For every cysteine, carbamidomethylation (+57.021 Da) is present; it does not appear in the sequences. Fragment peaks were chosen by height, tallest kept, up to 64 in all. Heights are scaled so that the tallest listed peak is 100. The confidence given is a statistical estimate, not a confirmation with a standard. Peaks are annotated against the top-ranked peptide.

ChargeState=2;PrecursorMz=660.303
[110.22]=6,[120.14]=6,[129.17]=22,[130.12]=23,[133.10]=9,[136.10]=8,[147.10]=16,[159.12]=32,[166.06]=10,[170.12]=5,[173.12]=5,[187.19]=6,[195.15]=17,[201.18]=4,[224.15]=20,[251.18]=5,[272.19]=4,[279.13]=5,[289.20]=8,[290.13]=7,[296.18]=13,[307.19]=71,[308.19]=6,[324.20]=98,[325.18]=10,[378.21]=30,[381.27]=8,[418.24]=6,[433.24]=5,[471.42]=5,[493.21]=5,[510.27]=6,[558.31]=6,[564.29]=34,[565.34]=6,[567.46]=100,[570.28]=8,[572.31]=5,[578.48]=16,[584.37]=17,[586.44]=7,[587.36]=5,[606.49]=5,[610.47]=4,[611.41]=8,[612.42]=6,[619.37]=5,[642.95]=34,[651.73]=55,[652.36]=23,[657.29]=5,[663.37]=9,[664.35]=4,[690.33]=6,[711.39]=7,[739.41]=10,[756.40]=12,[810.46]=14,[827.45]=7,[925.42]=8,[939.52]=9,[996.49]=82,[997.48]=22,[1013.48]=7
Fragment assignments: H immonium 110.22 | F immonium 120.14 | y1-18 129.17 | y1-17 130.12 | y1 147.10 | y2-18 289.20 | a2 296.18 | y2 307.19 | b2 324.20 | y3 378.21 | b3 381.27 | b4 510.27 | y4 564.29 | y4 isotope 565.34 | y9(2+) 567.46 | p-18(2+) 651.73 | b5 657.29 | y5 663.37 | y5 isotope 664.35 | b6 756.40 | y6 810.46 | y7 939.52 | y8 996.49 | y8 isotope 997.48 | b8 1013.48
Peptide: WHGEFVWACK - 99%
Modified residues: only the fixed ones; Formula: C63H82N16O14S; Calculated monoisotopic mass: 1318.5917 Da; Explained intensity: 65%; Neutral mass: 1318.591 Da

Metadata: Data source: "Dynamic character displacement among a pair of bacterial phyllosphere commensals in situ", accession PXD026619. Species listed for the study: Rhizobium sp. Leaf68 and Sphingomonas sp. Leaf257. Digest: trypsin. Peptides were fragmented with HCD and the spectra were recorded on Orbitrap Fusion. Fragments were measured at unit resolution, so match them within 0.5 m/z.